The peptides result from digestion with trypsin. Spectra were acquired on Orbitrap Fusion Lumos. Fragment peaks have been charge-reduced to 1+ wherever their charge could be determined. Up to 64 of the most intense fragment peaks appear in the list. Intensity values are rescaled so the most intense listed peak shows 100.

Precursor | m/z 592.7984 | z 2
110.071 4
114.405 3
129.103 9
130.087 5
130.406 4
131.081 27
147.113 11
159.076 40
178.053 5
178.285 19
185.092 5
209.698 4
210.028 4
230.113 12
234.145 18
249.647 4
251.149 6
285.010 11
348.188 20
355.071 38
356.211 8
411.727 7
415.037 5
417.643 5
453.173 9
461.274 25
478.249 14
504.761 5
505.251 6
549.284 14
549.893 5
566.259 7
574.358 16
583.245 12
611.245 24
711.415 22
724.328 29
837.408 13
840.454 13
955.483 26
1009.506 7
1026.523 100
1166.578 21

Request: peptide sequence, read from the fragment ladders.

Charge 2+ and m/z 592.7984 put the neutral mass of the precursor at 1183.582 Da.

We read the y series from the C-terminus, starting from water plus a proton (19.018):
y1 147.113: +128.095 = K
y2 234.145: +87.032 = S
y3 348.188: +114.043 = N
y4 461.274: +113.086 = L/I
y5 574.358: +113.084 = L/I
y6 711.415: +137.057 = H
y7 840.454: +129.039 = E
y8 955.483: +115.029 = D
y9 1026.523: +71.040 = A
Mass difference, last y ion to MH+: 158.07 = a gap that fits A + S, or G + T (order open)

In the b series, reading runs from the N-terminus and begins at a proton (1.007):
b2 159.076: +158.069 = a gap that fits A + S, or G + T (order open)
b3 230.113: +71.037 = A
b 611.245: +381.132 = unidentified residues
b 724.328: +113.083 = L/I
b 837.408: +113.080 = L/I
The whole peptide (MH+ - H2O) lies 329.17 above the last b ion, matching unidentified residues

These steps get as far as [gap 158.069]ADEHLLNSK, leaving the gaps open. L stands for leucine or isoleucine, which have the same mass.

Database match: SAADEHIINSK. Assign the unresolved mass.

158.069 = SA (calculated 158.069)
The whole peptide comes to 1183.583 Da, against 1183.582 measured.

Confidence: high
Interpreted peaks:
110.071,imm. H
129.103,y1-H2O
130.087,y1-NH3
131.081,a2
147.113,y1
159.076,b2
230.113,b3
234.145,y2
251.149,internal HI
348.188,y3
356.211,y6^2
411.727,y7-H2O^2
453.173,internal ADEH
461.274,y4
478.249,y8^2
504.761,y9-H2O^2
505.251,y9-NH3^2
549.284,y10^2
574.358,y5
583.245,a6
611.245,b6
711.415,y6
724.328,b7
837.408,b8
840.454,y7
955.483,y8
1009.506,y9-NH3
1026.523,y9